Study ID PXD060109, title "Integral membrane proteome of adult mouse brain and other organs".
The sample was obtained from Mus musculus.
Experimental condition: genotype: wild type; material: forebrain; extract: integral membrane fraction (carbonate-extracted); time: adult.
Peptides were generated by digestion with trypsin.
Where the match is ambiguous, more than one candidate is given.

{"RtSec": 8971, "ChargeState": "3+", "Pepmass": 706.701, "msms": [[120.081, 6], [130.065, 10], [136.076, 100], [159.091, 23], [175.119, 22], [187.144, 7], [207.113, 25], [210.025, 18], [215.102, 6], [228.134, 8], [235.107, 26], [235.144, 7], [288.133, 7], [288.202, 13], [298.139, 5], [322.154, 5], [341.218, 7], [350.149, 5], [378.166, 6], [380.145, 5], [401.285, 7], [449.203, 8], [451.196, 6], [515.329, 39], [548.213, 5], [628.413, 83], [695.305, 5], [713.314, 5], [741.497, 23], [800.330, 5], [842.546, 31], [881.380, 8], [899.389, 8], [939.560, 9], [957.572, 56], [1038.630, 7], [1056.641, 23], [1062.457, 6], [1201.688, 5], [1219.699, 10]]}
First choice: YAVDYTWYVDTILNLIR (high, 99%)
Mods: none | Explained intensity: 91% | Bonds covered: 13 of 16 | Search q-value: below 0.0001 | Protein match: AP-2 complex subunit alpha-2 (Ap2a2, P17427) | Position in protein: 434-450 | Taxon: Mus musculus
Ion assignments:
* 136.08 = immonium Y
* 628.41 = y5
* 957.57 = y8
* 515.33 = y4
* 842.55 = y7
* 235.11 = b2
* 207.11 = a2
* 1056.64 = y9
* 159.09 = immonium W
* 741.50 = y6
* 175.12 = y1
* 288.20 = y2
* 1219.70 = y10
* 939.56 = y8-H2O
* 228.13 = LN internal
* 881.38 = b7-H2O
* 899.39 = b7
* 449.20 = b4
* 401.29 = y3
* 1038.63 = y9-H2O
* 288.13 = TW internal
* 341.22 = ILN internal
* 215.10 = VD internal
* 451.20 = YTW internal
* 378.17 = VDY internal
* 1062.46 = b8
* 380.15 = DYT internal
* 322.15 = WY-CO internal
* 350.15 = WY internal
* 713.31 = b6
* 695.31 = b6-H2O
* 1201.69 = y10-H2O